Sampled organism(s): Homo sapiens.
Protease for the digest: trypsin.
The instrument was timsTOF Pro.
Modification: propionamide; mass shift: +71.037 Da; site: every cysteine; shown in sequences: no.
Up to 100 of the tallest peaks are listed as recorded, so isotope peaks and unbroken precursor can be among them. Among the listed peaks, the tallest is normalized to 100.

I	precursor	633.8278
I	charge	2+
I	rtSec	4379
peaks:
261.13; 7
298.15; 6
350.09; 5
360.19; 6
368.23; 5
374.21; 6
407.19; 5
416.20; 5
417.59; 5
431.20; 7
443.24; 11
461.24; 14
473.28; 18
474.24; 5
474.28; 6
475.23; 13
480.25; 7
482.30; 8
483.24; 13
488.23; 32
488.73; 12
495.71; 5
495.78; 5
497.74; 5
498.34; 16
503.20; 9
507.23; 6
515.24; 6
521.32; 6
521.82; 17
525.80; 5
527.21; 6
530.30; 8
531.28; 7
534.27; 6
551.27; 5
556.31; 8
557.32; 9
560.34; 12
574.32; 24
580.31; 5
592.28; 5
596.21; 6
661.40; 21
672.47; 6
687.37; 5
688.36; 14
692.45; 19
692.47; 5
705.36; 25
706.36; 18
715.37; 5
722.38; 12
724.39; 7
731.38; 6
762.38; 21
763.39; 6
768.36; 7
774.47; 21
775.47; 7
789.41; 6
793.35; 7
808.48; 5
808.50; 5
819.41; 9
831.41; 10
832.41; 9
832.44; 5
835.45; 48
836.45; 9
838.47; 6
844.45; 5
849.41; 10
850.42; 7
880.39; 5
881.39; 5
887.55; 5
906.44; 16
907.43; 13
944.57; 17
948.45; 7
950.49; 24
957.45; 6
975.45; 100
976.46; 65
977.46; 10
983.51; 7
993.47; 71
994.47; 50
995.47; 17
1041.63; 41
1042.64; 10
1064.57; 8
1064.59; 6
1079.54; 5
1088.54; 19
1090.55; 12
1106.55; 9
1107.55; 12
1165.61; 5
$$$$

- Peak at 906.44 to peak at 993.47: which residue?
  For a gap of 87.03, the match is serine (S), with residue mass 87.03.

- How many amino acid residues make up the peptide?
  13 amino acid residues.

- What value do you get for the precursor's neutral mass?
  Neutral mass: 1265.641 Da; formula: (m/z − 1.00728) × 2.

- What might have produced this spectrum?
  * LPYVTMGSGSLAA (98%)

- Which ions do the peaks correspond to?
  360.19: internal-PYV
374.21: b3
461.24: internal-PYVT
473.28: b4
474.28: b4 M+1
556.31: b5-H2O
574.32: b5
592.28: internal-PYVTM
705.36: b6
706.36: b6 M+1
762.38: b7
763.39: b7 M+1
831.41: b8-H2O
832.41: b8-H2O M+1
849.41: b8
906.44: b9
975.45: b10-H2O
976.46: b10-H2O M+1
977.46: b10-H2O M+2
993.47: b10
994.47: b10 M+1
995.47: b10 M+2
1088.54: b11-H2O
1106.55: b11
1107.55: b11 M+1

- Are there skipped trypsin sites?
  Zero.

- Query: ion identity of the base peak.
  m/z 975.45, ion b10-H2O, the first 10 residues (LPYVTMGSGS), charge 1+ after loss of water.

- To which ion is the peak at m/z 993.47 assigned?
  The ion at m/z 993.47 is b10, corresponding to the first 10 residues (LPYVTMGSGS), charge 1+.

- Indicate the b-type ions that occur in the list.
  b3, b4, b5, b6, b7, b8, b9, b10 and b11.